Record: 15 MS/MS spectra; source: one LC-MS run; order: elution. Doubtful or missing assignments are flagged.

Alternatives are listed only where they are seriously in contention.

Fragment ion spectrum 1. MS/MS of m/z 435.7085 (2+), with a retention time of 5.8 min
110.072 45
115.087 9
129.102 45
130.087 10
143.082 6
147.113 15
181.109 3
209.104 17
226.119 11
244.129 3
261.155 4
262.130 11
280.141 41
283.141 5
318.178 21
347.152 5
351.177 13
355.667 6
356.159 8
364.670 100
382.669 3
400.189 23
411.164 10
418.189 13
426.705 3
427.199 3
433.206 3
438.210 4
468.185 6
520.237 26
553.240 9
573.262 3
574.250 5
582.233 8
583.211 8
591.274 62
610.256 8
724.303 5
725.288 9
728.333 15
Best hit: AAHASN(deam)GNK
Reliability: 99%
Monoisotopic mass: 869.3991 Da
Fragment annotation:
- imm. H, 110.072
- a2, 115.087
- y1-18, 129.102
- y1-17, 130.087
- b2, 143.082
- y1, 147.113
- internal AH-28, 181.109
- internal AH, 209.104
- y2-17, 244.129
- y2, 261.155
- b3-18, 262.130
- b3, 280.141
- y3, 318.178
- b4, 351.177
- y7-18^2, 355.667
- y7-17^2, 356.159
- y7^2, 364.670
- y8^2, 400.189
- internal HASN(deam), 411.164
- parent-18^2, 426.705
- parent-17^2, 427.199
- y4, 433.206
- b5, 438.210
- y5, 520.237
- b6, 553.240
- y6-18, 573.262
- y6-17, 574.250
- y6, 591.274
- b7, 610.256
- b8, 724.303
- y7, 728.333

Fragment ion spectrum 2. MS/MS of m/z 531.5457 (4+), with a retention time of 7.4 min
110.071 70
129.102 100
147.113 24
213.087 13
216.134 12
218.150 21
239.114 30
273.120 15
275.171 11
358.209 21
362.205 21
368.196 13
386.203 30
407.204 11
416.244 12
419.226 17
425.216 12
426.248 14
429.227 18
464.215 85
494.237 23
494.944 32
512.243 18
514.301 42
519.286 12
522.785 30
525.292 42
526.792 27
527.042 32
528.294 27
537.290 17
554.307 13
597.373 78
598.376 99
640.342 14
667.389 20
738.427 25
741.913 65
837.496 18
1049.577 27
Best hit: HTSVSKPAKHPDVALQHAAK picked at isotope +1
Reliability: 99%
Monoisotopic mass: 2121.1443 Da
Protein: Anaerobic Ribonucleoside-triphosphate reductase (nrdD, Q6M0P2)
Location: 265-284
Organism: Methanococcus maripaludis
Fragment annotation:
- imm. H, 110.071
- y1-18, 129.102
- y1, 147.113
- internal PD, 213.087
- internal SK, 216.134
- y2, 218.150
- b2, 239.114
- b4-18, 407.204
- b4, 425.216
- y4, 426.248
- b12^3, 429.227
- b5-18, 494.237
- y14^3, 494.944
- b5, 512.243
- y10^2, 525.292
- parent-18^4, 526.792
- parent-17^4, 527.042
- b10-18^2, 528.294
- y5, 554.307
- b6, 640.342
- y6, 667.389
- y7, 738.427
- y14^2, 741.913
- y8, 837.496
- y10, 1049.577

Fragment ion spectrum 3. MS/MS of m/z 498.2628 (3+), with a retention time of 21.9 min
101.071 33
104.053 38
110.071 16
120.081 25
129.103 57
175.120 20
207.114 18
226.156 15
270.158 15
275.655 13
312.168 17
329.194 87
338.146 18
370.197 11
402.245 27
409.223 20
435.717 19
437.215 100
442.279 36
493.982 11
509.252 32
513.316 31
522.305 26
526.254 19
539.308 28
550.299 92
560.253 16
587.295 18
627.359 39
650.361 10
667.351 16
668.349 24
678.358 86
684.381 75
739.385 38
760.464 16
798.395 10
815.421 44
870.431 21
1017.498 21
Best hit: unidentified

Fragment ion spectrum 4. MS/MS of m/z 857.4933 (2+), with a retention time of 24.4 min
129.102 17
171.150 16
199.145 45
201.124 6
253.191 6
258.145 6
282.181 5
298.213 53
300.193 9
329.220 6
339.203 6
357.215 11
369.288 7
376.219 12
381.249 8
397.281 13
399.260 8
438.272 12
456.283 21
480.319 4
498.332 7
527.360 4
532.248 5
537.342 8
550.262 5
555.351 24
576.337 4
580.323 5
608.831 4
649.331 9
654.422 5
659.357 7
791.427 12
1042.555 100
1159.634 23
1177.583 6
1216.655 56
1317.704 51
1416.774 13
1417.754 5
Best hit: VVVVTGVP(ox)GVGGTTVTQK
Reliability: 70%
Alternative assignments: anything else, probability 30%
Fragment annotation:
- y1-18, 129.102
- a2, 171.150
- b2, 199.145
- internal VT, 201.124
- y2-17, 258.145
- internal VVT-18, 282.181
- b3, 298.213
- internal VVT, 300.193
- internal VVTG, 357.215
- a4, 369.288
- y3, 376.219
- b4, 397.281
- internal VVVT, 399.260
- b5-18, 480.319
- b5, 498.332
- a6, 527.360
- b6-18, 537.342
- b6, 555.351
- y5, 576.337
- y12^2, 580.323
- y13^2, 608.831
- b7, 654.422
- y14^2, 659.357
- y8, 791.427
- y11-18, 1042.555
- y12, 1159.634
- y13, 1216.655
- y14, 1317.704
- y15, 1416.774

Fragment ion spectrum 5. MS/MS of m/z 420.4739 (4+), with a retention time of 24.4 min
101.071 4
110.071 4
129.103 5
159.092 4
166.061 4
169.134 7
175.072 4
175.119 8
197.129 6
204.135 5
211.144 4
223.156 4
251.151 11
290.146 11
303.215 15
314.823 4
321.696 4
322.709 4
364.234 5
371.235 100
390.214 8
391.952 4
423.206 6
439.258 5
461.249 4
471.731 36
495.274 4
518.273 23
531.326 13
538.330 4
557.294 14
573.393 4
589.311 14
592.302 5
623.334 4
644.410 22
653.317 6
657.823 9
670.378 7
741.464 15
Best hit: LHIMQLPHFRDDR picked at isotope +1
Reliability: 99%
Monoisotopic mass: 1676.8569 Da
Protein: 2-hydroxyglutaryl-CoA dehydratase (Component D) related protein (MMP0346, Q6M0C5)
Location: 120-132
Organism: Methanococcus maripaludis
Fragment annotation:
- imm. Q, 101.071
- imm. H, 110.071
- y1, 175.119
- a2, 223.156
- b2, 251.151
- y2, 290.146
- y7^3, 314.823
- b3, 364.234
- y12^4, 391.952
- y6^2, 423.206
- y7^2, 471.731
- b4, 495.274
- y9^2, 592.302
- b5, 623.334
- internal PHFRD, 653.317
- y10^2, 657.823

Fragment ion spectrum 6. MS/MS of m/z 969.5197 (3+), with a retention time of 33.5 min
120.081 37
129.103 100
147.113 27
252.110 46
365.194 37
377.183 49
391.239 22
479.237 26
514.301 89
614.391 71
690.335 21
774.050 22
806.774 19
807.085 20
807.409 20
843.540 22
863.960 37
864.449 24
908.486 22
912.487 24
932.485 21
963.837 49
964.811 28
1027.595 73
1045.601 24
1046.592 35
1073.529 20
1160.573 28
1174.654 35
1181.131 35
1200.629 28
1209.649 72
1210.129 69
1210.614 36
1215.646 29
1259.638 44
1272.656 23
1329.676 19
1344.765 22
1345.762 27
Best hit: ATFGIGPGDKATFDALGIEW(ox)TKPVGTIK
Reliability: 40%
Alternative assignments: anything else, probability 60%
Fragment annotation:
- imm. F, 120.081
- y1-18, 129.103
- y1, 147.113
- b4, 377.183
- y9-18^2, 514.301
- y6, 614.391
- y8, 843.540
- parent-17^3, 963.837
- y9-18, 1027.595
- y9, 1045.601
- y10, 1174.654
- y23-17^2, 1200.629
- y12, 1344.765
- y12 M+1, 1345.762

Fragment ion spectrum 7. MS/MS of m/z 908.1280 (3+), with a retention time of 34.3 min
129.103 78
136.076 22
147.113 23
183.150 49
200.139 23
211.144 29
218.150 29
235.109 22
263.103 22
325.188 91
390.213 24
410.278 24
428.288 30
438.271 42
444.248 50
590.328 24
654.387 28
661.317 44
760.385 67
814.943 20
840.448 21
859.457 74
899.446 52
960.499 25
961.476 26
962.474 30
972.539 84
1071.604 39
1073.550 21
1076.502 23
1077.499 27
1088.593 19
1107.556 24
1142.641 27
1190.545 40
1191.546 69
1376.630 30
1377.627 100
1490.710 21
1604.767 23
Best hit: DFIKNM(ox)ITGASQ(deam)ADAAVLVVNVDDAK
Reliability: 60%
Alternative assignments: DFIKNM(ox)ITGASQADAAVLVVNVDDAK picked at isotope +1, probability 20%; DFIKN(deam)M(ox)ITGASQADAAVLVVNVDDAK, probability 5%
Protein: Elongation factor 1-alpha (tuf, Q6LXI1)
Location: 97-122
Organism: Methanococcus maripaludis
Fragment annotation for the leading candidate:
- y1-18, 129.103
- y1, 147.113
- y2-18, 200.139
- y2, 218.150
- a2, 235.109
- b2, 263.103
- y6, 661.317
- y7, 760.385
- y8, 859.457
- b8-18, 961.476
- b8-17, 962.474
- y9, 972.539
- y10, 1071.604
- b10, 1107.556
- y11, 1142.641
- b13-17, 1377.627

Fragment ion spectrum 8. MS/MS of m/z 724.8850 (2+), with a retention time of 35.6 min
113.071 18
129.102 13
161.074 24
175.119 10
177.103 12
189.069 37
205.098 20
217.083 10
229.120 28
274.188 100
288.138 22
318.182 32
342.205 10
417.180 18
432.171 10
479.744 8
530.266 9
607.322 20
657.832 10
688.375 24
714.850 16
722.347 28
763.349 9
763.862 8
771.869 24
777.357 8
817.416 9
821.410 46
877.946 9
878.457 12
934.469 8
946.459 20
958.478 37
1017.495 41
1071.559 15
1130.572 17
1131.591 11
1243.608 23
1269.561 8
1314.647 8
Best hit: GFLLAEEPEMAIK picked at isotope +1
Reliability: 99%
Monoisotopic mass: 1446.7429 Da
Protein: Uncharacterized protein MMP0618 (MMP0618, P0CW49)
Location: 44-56
Organism: Methanococcus maripaludis
Fragment annotation:
- y1-18, 129.102
- a2, 177.103
- b2, 205.098
- b3, 318.182
- y6, 688.375
- y7, 817.416
- y8, 946.459
- y9, 1017.495
- y10, 1130.572

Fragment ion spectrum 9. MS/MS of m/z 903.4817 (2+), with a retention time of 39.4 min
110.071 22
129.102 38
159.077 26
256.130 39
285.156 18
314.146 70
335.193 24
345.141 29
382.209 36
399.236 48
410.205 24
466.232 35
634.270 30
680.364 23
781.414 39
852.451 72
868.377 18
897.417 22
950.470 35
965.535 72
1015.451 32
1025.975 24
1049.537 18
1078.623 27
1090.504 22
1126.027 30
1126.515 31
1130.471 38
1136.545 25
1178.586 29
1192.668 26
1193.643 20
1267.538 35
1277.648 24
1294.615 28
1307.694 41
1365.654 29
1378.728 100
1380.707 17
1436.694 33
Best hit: AANGIADNLLATTIMSTK picked at isotope +1
Reliability: 99%
Monoisotopic mass: 1803.9400 Da
Protein: Flavoprotein domain-containing protein (MMP0204, Q6M0R5)
Location: 97-114
Organism: Methanococcus maripaludis
Fragment annotation:
- y1-18, 129.102
- internal NGI, 285.156
- b4, 314.146
- y3, 335.193
- b5-17, 410.205
- y4, 466.232
- y6, 680.364
- y7, 781.414
- y8, 852.451
- y9, 965.535
- y10, 1078.623
- y11, 1192.668
- y12, 1307.694
- y13, 1378.728

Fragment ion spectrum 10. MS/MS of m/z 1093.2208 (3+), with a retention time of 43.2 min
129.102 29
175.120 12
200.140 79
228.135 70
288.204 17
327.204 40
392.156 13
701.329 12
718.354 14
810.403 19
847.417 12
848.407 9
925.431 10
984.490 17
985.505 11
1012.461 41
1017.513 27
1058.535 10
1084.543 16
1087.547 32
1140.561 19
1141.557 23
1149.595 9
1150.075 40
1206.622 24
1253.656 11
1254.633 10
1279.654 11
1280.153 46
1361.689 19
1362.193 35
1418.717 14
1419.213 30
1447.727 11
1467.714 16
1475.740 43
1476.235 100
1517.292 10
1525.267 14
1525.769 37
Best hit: NLVNNYFIISEKESEELLKSDYETEIR picked at isotope +2
Reliability: 90%
Monoisotopic mass: 3274.6245 Da
Protein: Uncharacterized protein (MMP0158, Q6M0W0)
Location: 146-172
Organism: Methanococcus maripaludis
Fragment annotation:
- y1, 175.120
- a2, 200.140
- b2, 228.135
- y2, 288.204
- b3, 327.204
- internal NNY, 392.156
- b6-17, 701.329
- b6, 718.354
- y6, 810.403
- b7-18, 847.417
- y7, 925.431
- y8, 1012.461
- y9, 1140.561
- y9 M+1, 1141.557
- y21^2, 1279.654
- y21^2 M+1, 1280.153

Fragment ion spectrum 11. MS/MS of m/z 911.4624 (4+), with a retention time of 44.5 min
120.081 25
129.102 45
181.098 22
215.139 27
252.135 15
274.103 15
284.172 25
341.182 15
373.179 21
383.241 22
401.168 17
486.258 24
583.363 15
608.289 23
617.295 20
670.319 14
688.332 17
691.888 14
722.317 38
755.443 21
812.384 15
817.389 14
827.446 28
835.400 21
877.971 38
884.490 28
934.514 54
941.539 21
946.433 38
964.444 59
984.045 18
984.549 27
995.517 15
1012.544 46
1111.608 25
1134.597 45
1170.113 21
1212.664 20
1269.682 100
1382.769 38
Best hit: EIKW(ox)DFEPTAAAGDEVITGDVIGTVQETASIVHK
Reliability: 70%
Alternative assignments: anything else, probability 30%
Fragment annotation:
- imm. F, 120.081
- y1-18, 129.102
- a2, 215.139
- internal TGD, 274.103
- y2, 284.172
- internal PTAA, 341.182
- y3, 383.241
- internal GDEV, 401.168
- y5, 583.363
- b10-18^2, 608.289
- b10^2, 617.295
- b5-18, 670.319
- b5, 688.332
- y13^2, 691.888
- y7, 755.443
- b6-18, 817.389
- y16^2, 827.446
- b6, 835.400
- y17^2, 877.971
- y8, 884.490
- y18^2, 934.514
- b7-18, 946.433
- b7, 964.444
- y19^2, 984.045
- y19^2 M+1, 984.549
- y9-17, 995.517
- y9, 1012.544
- y10, 1111.608
- y22^2, 1134.597
- y23^2, 1170.113
- y11, 1212.664
- y12, 1269.682
- y13, 1382.769

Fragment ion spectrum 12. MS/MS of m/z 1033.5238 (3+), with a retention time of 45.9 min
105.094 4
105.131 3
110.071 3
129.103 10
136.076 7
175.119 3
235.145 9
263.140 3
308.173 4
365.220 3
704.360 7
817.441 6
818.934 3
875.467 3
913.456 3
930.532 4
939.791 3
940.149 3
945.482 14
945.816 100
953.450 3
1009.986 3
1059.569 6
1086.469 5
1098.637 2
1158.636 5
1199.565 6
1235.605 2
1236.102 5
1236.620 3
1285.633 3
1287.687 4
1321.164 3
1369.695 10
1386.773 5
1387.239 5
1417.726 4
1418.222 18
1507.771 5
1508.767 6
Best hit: YVPPAVYEEN(deam)GELKGYEVELISEIAER picked at isotope +1
Reliability: 90%
Monoisotopic mass: 3096.5179 Da
Protein: Solute-binding protein/glutamate receptor:Bacterial extracellular solute-binding protein, family 3 (yqiX, Q6LWS4)
Location: 40-66
Organism: Methanococcus maripaludis
Fragment annotation:
- imm. Y, 136.076
- y1, 175.119
- a2, 235.145
- b2, 263.140
- internal VPPA, 365.220
- y6, 704.360
- y7, 817.441
- y24^3, 913.456
- y8, 930.532
- y9, 1059.569
- y10, 1158.636
- y21^2, 1236.102
- y22^2, 1285.633
- y11, 1287.687
- y23^2, 1321.164
- y24^2, 1369.695
- y25^2, 1418.222
- y13, 1507.771
- y13 M+1, 1508.767

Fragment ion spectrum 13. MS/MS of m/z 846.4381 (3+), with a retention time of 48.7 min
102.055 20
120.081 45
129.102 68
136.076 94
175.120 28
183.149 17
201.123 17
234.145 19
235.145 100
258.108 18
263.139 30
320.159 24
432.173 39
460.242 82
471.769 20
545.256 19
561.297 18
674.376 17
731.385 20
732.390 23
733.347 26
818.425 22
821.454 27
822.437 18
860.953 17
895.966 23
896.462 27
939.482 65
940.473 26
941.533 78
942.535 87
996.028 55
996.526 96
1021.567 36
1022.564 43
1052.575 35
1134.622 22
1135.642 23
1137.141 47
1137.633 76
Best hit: SSEQILSAFADN(deam)HITVFISAIDR picked at isotope +2
Reliability: 90%
Monoisotopic mass: 2534.2653 Da
Protein: HEAT repeat protein (MMP1033, Q6LYF8)
Location: 330-352
Organism: Methanococcus maripaludis
Fragment annotation:
- imm. E, 102.055
- imm. F, 120.081
- y1, 175.120
- b4, 432.173
- b5, 545.256
- y5, 561.297
- y6, 674.376
- y7, 821.454
- y16^2, 895.966
- y16^2 M+1, 896.462
- y17^2, 939.482
- y18^2, 996.028
- y18^2 M+1, 996.526
- y9, 1021.567
- y9 M+1, 1022.564
- y19^2, 1052.575

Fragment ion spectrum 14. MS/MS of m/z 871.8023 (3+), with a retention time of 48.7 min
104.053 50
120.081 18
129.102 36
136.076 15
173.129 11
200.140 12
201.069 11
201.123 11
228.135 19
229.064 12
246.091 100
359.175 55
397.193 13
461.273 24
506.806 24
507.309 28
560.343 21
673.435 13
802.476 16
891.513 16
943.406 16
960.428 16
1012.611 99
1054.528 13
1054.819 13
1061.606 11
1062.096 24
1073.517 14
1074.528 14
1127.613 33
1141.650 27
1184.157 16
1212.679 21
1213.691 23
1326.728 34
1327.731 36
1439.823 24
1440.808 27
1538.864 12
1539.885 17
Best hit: MNLMNNLEIVLN(deam)AEPIEIVGKEK picked at isotope +1
Reliability: 75%
Alternative assignments: MNLMNNLEIVLNAEPIEIVGKEK picked at isotope +2, probability 10%; anything else, probability 15%
Protein: Thioredoxin reductase (trxB, Q6LYN1)
Location: 186-208
Organism: Methanococcus maripaludis
Fragment annotation for the leading candidate:
- imm. M, 104.053
- y1-18, 129.102
- internal NL-28, 200.140
- internal NL, 228.135
- b2-17, 229.064
- b2, 246.091
- b3, 359.175
- y4, 461.273
- y9^2, 506.806
- y9^2 M+1, 507.309
- y5, 560.343
- y6, 673.435
- y7, 802.476
- y16^2, 891.513
- b8-17, 943.406
- b8, 960.428
- y9, 1012.611
- y19^2, 1062.096
- b9, 1073.517
- b9 M+1, 1074.528
- y20^2, 1127.613
- y10, 1141.650
- y21^2, 1184.157
- y11, 1212.679
- y11 M+1, 1213.691
- y12, 1327.731
- y13, 1440.808
- y14, 1539.885

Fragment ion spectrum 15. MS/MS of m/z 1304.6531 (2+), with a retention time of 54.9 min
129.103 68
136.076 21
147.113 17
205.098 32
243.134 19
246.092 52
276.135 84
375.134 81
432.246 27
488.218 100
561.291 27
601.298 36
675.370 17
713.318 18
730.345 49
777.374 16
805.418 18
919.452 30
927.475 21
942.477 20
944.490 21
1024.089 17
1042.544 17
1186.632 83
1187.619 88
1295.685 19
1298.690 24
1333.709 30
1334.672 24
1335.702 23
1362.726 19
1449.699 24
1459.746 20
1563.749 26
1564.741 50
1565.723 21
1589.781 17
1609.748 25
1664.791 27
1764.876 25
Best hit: NMELIELTVDDFPGIN(deam)MIEGEVK picked at isotope +1
Reliability: 50%
Alternative assignments: NMELIELTVDDFPGINMIEGEVK picked at isotope +2, probability 40%
Protein: Putative proliferating-cell nucleolar antigen (MMP1126, Q6LY65)
Location: 248-270
Organism: Methanococcus maripaludis
Fragment annotation for the leading candidate:
- y1-18, 129.103
- y1, 147.113
- internal EL, 243.134
- b2, 246.092
- b3, 375.134
- y4, 432.246
- b4, 488.218
- y5, 561.291
- b5, 601.298
- b6-17, 713.318
- b6, 730.345
- y7, 805.418
- b8, 944.490
- y11, 1187.619
- y12, 1334.672
- y13, 1449.699
- y14, 1564.741

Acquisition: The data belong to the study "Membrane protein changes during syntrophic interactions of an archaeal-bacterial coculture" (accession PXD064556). Species listed for the study: Nitratidesulfovibrio vulgaris str. Hildenborough and Methanococcus maripaludis S2. Recorded for this sample: treatment: monoculture; material: whole cells; medium: CCMA medium, anaerobic, 37 °C; time: stationary phase. Protein digestion was performed with trypsin. Instrument: Orbitrap Exploris 480, HCD.